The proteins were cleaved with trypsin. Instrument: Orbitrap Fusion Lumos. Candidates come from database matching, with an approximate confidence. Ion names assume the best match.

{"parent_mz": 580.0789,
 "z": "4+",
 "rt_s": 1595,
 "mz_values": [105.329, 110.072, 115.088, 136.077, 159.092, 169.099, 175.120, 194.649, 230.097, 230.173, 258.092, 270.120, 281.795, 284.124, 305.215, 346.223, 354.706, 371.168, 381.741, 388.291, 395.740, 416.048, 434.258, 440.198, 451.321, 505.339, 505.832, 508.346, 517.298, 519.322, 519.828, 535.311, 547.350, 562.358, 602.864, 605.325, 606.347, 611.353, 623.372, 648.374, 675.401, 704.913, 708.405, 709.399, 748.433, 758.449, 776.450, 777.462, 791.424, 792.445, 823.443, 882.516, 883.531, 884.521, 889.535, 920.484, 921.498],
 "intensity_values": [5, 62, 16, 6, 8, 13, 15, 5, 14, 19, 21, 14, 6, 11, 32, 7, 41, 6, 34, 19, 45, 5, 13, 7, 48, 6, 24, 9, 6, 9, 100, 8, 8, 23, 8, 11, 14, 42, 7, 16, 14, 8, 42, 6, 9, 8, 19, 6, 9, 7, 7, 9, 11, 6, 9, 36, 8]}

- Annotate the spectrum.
  cleaved tag (305.215), y3(2+) (354.706), b1 (434.258), y1 (451.321), b2-H2O (517.298), b4(2+) (519.828), b2 (535.311), b3 (606.347), y2 (611.353), b6(2+) (648.374), b7(2+) (704.913), y3 (708.405), b8(2+) (748.433)

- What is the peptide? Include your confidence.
  1. [TMTpro]-ETAK[TMTpro]PC[Carbamidomethyl]LSNPC[Carbamidomethyl]K[TMTpro] [99%]